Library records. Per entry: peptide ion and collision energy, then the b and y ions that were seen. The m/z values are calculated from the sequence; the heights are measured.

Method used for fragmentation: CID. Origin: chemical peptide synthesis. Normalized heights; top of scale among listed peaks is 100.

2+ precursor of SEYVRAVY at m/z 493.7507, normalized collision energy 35
182.0812 59 y1
217.0819 20 b2
281.1496 2 y2
352.1867 1 y3
353.6796 3 b6++
380.1452 13 b3
385.7134 8 y6++
403.2138 46 b7++
479.2137 5 b4
508.2878 10 y4
607.3562 13 y5
635.3148 3 b5
706.3519 7 b6
770.4196 45 y6
805.4203 100 b7

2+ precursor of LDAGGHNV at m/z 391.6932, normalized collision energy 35
118.0863 1 y1
229.1183 62 b2
277.6377 5 y6++
300.1554 15 b3
333.1537 12 b7++
335.1512 2 y7++
357.1768 2 b4
369.1881 6 y3
426.2096 9 y4
483.2310 28 y5
551.2573 1 b6
554.2681 100 y6
665.3002 3 b7
669.2951 14 y7

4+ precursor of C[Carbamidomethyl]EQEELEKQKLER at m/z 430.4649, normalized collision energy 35
175.1190 13 y1
267.8362 15 y6+++
273.1739 13 y4++
290.0805 17 b2
304.1616 26 y2
337.2032 9 y5++
348.5451 72 y8+++
391.5593 49 y9+++
401.2507 36 y6++
417.2456 51 y3
418.1391 34 b3
465.7720 89 y7++
472.5660 11 b11+++
477.2597 45 y11+++
515.5802 4 b12+++
520.2739 13 y12+++
522.3140 100 y8++
523.7266 11 b8++
545.3406 9 y4
547.1817 43 b4
586.8353 19 y9++
587.7559 9 b9++
651.8033 9 b10++
673.3992 9 y5
676.2243 19 b5
789.3083 4 b6

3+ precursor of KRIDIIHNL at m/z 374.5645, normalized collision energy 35
132.1019 3 y1
246.1448 12 y2
248.6475 42 y4++
257.1608 12 b4++
305.1896 8 y5++
313.7029 2 b5++
383.2037 5 y3
419.2451 2 y7++
438.7743 26 b7++
496.2878 100 y4
497.2956 17 y8++
513.3143 1 b4
609.3719 15 y5
724.3988 1 y6

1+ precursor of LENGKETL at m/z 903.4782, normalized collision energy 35
357.1768 3 b3
414.1983 9 b4
490.2871 7 y4
542.2933 31 b5
547.3086 10 y5
661.3515 43 y6
671.3359 100 b6
772.3835 72 b7
790.3941 7 y7